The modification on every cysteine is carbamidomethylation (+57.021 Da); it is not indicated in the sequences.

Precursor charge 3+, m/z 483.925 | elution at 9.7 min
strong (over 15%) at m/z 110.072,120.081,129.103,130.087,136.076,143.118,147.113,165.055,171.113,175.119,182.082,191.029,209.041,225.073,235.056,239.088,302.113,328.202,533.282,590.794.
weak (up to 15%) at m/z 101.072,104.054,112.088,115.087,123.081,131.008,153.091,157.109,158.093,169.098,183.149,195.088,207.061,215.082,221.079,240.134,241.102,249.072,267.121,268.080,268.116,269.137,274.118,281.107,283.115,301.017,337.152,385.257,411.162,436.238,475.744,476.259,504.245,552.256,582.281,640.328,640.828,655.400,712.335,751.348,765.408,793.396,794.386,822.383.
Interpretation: VAVDGHTDNRPIR
Match probability: 99%
Close rivals: none
Calculated mass: 1448.7484 Da
Bond coverage: 7 of 12
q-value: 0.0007
Organism: Nitrospira moscoviensis
Measured neutral mass: 1448.753 Da
Residues whose order the peaks leave open: V1-A2, G5-H6, T7-D8, N9-R10, P11-I12
Ion assignments: immonium H = 110.072, immonium R-NH3 = 112.088, a2 = 143.118, y1-H2O = 157.109, y1-NH3 = 158.093, b2 = 171.113, y1 = 175.119, y5^2 = 328.202, y3 = 385.257, int. DGHT = 411.162, y7^2 = 436.238, y9^2 = 533.282, y10-NH3^2 = 582.281, y10^2 = 590.794, y11^2 = 640.328, y11^2 iso1 = 640.828, y5 = 655.400

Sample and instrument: Organism(s): Nitrospira moscoviensis. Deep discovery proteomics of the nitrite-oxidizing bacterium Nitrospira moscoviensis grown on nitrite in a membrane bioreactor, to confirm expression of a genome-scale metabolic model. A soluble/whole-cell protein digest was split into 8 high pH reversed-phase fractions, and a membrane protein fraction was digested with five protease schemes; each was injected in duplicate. Digestion protease: trypsin. For these measurements the instrument was Q Exactive.